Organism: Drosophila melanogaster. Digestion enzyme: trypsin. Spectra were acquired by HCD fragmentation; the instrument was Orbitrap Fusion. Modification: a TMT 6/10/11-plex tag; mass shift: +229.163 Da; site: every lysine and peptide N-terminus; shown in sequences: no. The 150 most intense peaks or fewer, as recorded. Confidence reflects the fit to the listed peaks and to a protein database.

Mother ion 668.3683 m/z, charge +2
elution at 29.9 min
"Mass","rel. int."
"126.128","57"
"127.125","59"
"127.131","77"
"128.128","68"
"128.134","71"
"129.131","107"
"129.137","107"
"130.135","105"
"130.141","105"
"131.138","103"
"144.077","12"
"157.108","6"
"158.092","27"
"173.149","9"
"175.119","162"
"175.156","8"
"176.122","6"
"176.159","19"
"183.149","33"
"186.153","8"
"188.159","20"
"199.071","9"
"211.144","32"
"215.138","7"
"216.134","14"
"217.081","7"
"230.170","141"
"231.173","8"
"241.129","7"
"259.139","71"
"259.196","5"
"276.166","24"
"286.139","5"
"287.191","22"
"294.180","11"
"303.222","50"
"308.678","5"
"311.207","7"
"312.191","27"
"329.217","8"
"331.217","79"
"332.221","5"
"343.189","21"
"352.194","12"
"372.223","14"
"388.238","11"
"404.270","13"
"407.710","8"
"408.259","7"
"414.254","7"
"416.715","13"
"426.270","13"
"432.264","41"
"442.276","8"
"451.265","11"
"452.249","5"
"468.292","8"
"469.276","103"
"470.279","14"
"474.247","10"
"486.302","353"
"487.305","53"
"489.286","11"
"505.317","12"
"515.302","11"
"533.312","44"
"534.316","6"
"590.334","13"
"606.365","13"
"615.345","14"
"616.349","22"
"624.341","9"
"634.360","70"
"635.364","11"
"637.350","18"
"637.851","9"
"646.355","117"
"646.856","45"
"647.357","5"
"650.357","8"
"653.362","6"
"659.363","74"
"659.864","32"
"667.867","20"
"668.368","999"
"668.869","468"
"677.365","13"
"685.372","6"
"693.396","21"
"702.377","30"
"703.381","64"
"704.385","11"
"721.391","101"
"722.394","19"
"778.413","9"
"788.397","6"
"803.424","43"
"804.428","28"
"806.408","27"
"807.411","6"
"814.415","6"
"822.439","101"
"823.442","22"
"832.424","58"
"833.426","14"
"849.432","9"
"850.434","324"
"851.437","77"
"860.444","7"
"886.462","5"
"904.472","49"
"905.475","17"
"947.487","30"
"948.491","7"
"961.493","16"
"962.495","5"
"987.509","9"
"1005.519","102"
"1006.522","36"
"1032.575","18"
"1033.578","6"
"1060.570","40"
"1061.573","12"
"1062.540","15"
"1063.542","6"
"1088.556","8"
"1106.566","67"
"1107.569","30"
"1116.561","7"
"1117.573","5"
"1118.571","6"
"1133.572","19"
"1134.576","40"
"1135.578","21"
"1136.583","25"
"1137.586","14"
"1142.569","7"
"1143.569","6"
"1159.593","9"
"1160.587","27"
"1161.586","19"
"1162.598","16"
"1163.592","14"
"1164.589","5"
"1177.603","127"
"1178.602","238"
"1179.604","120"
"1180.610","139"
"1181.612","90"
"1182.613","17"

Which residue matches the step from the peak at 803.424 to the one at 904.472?
The observed gap, 101.048, agrees with the residue mass of threonine (T), 101.048.

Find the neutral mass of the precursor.
Applying (m/z − 1.00728) × 2 yields 1334.722 Da.

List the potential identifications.
TTTTSEPLTR
Probability correct: 0.99
Also possible: nothing close

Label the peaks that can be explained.
reporter ion = 126.128, reporter ion = 127.125, reporter ion = 127.131, reporter ion = 128.128, reporter ion = 128.134, reporter ion = 129.131, reporter ion = 129.137, reporter ion = 130.135, reporter ion = 130.141, reporter ion = 131.138, y1-H2O = 157.108, y1-NH3 = 158.092, y1 = 175.119, y1 isotope = 176.122, int. PL-CO = 183.149, int. SE-H2O = 199.071, int. PL = 211.144, int. LT = 215.138, int. SE = 217.081, tag ion = 230.170, tag ion isotope = 231.173, y2-NH3 = 259.139, y2 = 276.166, int. PLT-H2O = 294.180, a1 = 303.222, int. PLT = 312.191, b1 = 331.217, b1 isotope = 332.221, y3-NH3 = 372.223, a2 = 404.270, b2-H2O = 414.254, b2 = 432.264, y4-H2O = 468.292, y4-NH3 = 469.276, y4-NH3 isotope = 470.279, y4 = 486.302, y4 isotope = 487.305, a3 = 505.317, b3-H2O = 515.302, b3 = 533.312, b3 isotope = 534.316, a4 = 606.365, y5 = 615.345, b4-H2O = 616.349, b4 = 634.360, b4 isotope = 635.364, precursor-H2O++ = 659.363, precursor-H2O++ isotope = 659.864, precursor++ = 668.368, precursor++ isotope = 668.869, a5 = 693.396, y6 = 702.377, b5-H2O = 703.381, b5-H2O isotope = 704.385, b5 = 721.391, b5 isotope = 722.394, y7 = 803.424, y7 isotope = 804.428, a6 = 822.439, a6 isotope = 823.442, b6-H2O = 832.424, b6-H2O isotope = 833.426, b6 = 850.434, b6 isotope = 851.437, y8-H2O = 886.462, y8 = 904.472, y8 isotope = 905.475, b7 = 947.487, b7 isotope = 948.491, y9-H2O = 987.509, y9 = 1005.519, y9 isotope = 1006.522, a8 = 1032.575, a8 isotope = 1033.578, b8 = 1060.570, b8 isotope = 1061.573

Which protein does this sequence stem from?
Uncharacterized protein, isoform T (CG3950, M9PDW8), residues 701 to 710 (shared; other genes: 2).

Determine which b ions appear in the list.
b1, b2, b3, b4, b5, b6, b7 and b8.